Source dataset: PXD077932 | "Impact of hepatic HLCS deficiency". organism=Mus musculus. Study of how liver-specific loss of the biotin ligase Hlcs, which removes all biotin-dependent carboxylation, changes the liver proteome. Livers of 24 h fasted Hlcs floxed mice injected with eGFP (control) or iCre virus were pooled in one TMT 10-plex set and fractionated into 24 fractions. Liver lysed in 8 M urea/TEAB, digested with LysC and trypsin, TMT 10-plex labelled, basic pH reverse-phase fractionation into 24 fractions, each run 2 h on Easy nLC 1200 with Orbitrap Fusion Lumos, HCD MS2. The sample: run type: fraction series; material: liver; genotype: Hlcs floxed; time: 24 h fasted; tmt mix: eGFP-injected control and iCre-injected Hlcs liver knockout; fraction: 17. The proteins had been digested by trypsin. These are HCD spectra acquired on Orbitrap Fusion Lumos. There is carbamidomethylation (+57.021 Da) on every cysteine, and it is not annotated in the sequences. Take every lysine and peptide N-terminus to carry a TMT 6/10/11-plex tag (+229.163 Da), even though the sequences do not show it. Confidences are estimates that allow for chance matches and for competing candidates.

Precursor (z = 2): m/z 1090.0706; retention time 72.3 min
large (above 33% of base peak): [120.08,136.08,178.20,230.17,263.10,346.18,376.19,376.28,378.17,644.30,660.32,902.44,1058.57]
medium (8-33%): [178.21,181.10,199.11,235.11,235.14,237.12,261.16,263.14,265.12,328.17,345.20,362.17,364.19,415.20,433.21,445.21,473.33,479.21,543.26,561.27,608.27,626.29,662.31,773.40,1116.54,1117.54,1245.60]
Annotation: {"376.28": "y1", "345.20": "b1", "660.32": "b3", "773.40": "b4", "902.44": "b5", "1116.54": "b7", "230.17": "tag ion", "1117.54": "b7 M+1"}
Proposed sequence: DWEIEVDQVEAM[Oxidation]IK - 90%
Mods: oxidation on M12; Monoisotopic mass: 2178.1284 Da; Precursor error: -0.8 ppm; Share of listed intensity explained: 23%; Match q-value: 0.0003; Taxon: Mus musculus; Precursor neutral mass: 2178.127 Da; Order taken from the database: W2-E3, V6-D7, Q8-I13